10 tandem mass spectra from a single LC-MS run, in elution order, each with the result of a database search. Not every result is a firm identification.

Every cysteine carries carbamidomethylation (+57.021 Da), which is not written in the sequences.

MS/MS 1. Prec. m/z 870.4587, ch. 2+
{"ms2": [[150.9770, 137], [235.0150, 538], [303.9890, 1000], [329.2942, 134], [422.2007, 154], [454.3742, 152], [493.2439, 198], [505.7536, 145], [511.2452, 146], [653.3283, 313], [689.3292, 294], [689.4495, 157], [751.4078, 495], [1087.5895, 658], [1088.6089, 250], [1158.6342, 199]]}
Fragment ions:
751.4078	y7
1087.5895	y11
1158.6342	y12
511.2452	b6
653.3283	b8
422.2007	b5-H2O
493.2439	b6-H2O
Sequence: EPAAAAAAPAPAPPPANQK
Chance of being right: 60%
Neutral mass: 1738.903 Da

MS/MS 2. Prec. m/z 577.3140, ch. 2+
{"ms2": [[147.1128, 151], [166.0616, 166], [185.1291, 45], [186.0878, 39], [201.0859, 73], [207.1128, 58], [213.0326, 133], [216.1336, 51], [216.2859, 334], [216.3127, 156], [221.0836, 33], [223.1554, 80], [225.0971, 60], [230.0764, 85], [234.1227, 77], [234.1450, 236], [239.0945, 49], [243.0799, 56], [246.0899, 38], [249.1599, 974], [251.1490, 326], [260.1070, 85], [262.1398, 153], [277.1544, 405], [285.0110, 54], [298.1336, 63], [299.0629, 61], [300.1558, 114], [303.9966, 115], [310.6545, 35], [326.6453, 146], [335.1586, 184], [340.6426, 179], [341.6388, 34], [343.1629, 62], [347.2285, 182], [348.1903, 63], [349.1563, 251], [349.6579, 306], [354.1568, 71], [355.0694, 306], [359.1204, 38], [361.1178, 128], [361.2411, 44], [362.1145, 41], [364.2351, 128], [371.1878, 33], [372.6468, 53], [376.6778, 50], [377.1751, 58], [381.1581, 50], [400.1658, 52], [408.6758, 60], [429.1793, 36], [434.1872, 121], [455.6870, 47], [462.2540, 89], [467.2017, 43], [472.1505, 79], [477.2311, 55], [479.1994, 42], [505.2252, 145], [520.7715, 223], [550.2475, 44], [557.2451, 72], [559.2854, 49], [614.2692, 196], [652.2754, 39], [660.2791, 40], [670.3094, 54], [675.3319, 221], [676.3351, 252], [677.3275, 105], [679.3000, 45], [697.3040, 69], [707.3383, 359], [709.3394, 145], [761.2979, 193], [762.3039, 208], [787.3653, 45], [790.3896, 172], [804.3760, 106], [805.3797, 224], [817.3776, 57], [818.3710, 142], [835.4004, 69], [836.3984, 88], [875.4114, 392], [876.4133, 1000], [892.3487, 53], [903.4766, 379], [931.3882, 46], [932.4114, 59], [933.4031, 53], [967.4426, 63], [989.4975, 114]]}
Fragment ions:
147.1128	y1
790.3896	y7
903.4766	y8
520.7715	y9^2
251.1490	b2
364.2351	b3
660.2791	y6-NH3
989.4975	b9-H2O
223.1554	a2
Sequence: IHLLQGDTEK
Chance of being right: 90%
Theoretical neutral mass: 1152.6139 Da | Neutral mass: 1152.613 Da
Likely also present: FSHGQGMM[Oxidation]QMNDLSK (3+), giving y2 234.1450, y3 347.2285, y4 462.2540, b5 557.2451, b6 614.2692, y6 707.3383, y7 835.4004, b8 892.3487

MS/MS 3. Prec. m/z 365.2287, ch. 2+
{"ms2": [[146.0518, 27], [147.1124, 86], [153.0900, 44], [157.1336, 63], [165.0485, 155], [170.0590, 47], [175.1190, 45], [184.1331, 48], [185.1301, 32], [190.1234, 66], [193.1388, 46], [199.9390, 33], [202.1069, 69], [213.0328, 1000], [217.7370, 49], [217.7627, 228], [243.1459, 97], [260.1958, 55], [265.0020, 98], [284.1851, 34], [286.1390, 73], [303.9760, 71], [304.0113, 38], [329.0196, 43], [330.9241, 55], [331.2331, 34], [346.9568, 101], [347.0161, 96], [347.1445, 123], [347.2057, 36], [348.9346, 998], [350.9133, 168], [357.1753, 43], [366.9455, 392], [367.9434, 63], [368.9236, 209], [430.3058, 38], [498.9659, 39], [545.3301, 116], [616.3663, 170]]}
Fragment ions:
147.1124	y1
430.3058	y4
545.3301	y5
616.3663	y6
185.1301	b2
157.1336	a2
Sequence: LADLLGK
Chance of being right: 35%
Also possible: LADVALK (30%)
The evidence is split between these peptides.
Neutral mass: 728.443 Da

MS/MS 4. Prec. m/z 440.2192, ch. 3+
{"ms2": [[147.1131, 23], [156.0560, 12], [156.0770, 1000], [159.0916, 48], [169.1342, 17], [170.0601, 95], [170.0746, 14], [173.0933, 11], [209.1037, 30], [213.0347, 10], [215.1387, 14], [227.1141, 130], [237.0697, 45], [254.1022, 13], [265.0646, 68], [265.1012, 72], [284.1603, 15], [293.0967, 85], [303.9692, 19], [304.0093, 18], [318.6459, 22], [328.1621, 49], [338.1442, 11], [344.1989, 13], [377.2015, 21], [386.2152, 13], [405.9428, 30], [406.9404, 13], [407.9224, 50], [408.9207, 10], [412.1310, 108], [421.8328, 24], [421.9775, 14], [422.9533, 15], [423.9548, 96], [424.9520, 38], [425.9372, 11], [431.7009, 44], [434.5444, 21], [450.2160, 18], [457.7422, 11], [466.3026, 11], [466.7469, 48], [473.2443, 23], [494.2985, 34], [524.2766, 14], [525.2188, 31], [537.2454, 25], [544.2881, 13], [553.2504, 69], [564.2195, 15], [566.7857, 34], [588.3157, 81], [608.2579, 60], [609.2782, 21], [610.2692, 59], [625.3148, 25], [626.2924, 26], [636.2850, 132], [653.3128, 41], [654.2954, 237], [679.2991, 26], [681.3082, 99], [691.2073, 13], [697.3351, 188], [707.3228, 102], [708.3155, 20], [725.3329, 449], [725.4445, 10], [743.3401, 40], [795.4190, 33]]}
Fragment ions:
147.1131	y1
377.2015	y3
524.2766	y4
625.3148	y5
795.4190	y7
466.7469	y8^2
566.7857	y10^2
457.7422	y8-H2O^2
434.5444	prec-NH3^3
159.0916	imm W
Sequence: WAEHGLTFTEK
Chance of being right: 90%
Theoretical neutral mass: 1317.6354 Da | Neutral mass: 1317.636 Da

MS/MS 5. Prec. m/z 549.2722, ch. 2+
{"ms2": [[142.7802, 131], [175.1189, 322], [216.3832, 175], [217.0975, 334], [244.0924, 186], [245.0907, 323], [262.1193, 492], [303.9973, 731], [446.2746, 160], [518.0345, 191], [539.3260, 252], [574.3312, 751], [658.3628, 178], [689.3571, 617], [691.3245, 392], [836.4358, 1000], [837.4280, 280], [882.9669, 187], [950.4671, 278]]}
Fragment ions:
175.1189	y1
446.2746	y4
574.3312	y5
689.3571	y6
836.4358	y7
950.4671	y8
262.1193	b2
245.0907	b2-NH3
244.0924	internal-DQ
Sequence: FNFDQTAVR
Chance of being right: 99%
Theoretical neutral mass: 1096.5302 Da | Neutral mass: 1096.530 Da

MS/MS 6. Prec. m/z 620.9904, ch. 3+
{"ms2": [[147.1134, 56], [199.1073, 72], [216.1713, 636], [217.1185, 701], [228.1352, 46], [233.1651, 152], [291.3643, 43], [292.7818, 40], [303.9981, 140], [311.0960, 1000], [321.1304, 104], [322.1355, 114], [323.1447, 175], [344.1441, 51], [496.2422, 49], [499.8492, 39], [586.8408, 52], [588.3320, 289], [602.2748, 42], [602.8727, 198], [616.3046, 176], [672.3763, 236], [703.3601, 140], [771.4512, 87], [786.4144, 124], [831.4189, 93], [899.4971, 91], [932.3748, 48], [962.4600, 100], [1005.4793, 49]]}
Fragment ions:
147.1134	y1
588.3320	y6
703.3601	y7
831.4189	y8
962.4600	y9
672.3763	b6
771.4512	b7
899.4971	b8
Sequence: KLEAMVVQMQDPSTGVK
Chance of being right: 90%
Theoretical neutral mass: 1859.9485 Da | Neutral mass: 1859.949 Da

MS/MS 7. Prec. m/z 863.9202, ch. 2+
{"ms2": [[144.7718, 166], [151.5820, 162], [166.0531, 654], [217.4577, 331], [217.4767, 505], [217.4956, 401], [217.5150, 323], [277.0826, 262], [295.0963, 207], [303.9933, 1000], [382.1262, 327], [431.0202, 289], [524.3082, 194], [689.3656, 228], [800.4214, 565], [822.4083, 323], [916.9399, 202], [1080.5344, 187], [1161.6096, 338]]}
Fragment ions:
166.0531	y1
295.0963	y2
382.1262	y3
822.4083	b8
277.0826	y2-H2O
524.3082	internal-PIEAL
Sequence: TSSIHPAQPIEALSEM[Oxidation]
Chance of being right: 90%
Theoretical neutral mass: 1725.8244 Da | Neutral mass: 1725.826 Da

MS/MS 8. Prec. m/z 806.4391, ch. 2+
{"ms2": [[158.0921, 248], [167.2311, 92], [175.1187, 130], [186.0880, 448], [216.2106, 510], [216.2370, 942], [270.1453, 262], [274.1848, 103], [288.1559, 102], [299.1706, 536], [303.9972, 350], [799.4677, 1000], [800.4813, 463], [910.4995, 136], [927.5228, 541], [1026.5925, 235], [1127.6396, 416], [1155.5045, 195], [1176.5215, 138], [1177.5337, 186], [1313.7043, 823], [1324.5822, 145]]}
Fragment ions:
175.1187	y1
274.1848	y2
799.4677	y7
927.5228	y8
1026.5925	y9
1127.6396	y10
1313.7043	y12
186.0880	b2
299.1706	b3
910.4995	y8-NH3
158.0921	a2
Sequence: NAIGETVQPVSLEVR
Chance of being right: 99%
Theoretical neutral mass: 1610.8628 Da | Neutral mass: 1610.864 Da

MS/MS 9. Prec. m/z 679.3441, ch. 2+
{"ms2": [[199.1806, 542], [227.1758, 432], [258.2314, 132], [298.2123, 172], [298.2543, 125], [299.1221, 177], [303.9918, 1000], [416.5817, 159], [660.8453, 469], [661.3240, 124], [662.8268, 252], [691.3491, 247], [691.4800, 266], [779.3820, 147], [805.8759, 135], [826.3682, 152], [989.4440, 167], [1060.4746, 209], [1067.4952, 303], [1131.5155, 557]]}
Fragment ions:
826.3682	y6
989.4440	y7
1060.4746	y8
1131.5155	y9
227.1758	b2
298.2123	b3
661.3240	y5-H2O
199.1806	a2
Sequence: ILAAYM[Oxidation]EDFLR
Chance of being right: 90%
Theoretical neutral mass: 1356.6748 Da | Neutral mass: 1356.674 Da

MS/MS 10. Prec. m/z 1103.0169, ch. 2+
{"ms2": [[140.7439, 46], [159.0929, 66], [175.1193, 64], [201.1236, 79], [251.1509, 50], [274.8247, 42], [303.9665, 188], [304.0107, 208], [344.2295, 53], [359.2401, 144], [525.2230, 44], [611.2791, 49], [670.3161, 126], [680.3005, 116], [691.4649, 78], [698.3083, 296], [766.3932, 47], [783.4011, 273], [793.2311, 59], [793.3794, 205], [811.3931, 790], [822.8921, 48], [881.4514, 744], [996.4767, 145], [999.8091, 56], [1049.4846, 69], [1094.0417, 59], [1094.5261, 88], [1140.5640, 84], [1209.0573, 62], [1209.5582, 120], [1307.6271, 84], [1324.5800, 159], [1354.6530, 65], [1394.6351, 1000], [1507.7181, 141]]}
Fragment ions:
175.1193	y1
359.2401	y3
881.4514	y7
996.4767	y8
1394.6351	y11
1507.7181	y12
822.8921	y13^2
201.1236	b2
698.3083	b7
811.3931	b8
1094.5261	b10
1209.5582	b11
1324.5800	b12
766.3932	y6-H2O
680.3005	b7-H2O
793.3794	b8-H2O
670.3161	a7
783.4011	a8
251.1509	internal-HL
159.0929	imm W
Sequence: SLGDTSHLPWDDPFYDIAR
Chance of being right: 99%
Theoretical neutral mass: 2204.0174 Da | Neutral mass: 2204.019 Da

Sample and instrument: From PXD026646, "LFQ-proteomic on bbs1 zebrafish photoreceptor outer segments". Species: Danio rerio. Sample details: material: photoreceptor outer segments (retina); genotype: wild type sibling; time: adult, 5 months; extract: sucrose gradient enriched outer segments. Enzyme used for proteolysis: trypsin. Instrument and fragmentation method: Q Exactive HF, HCD.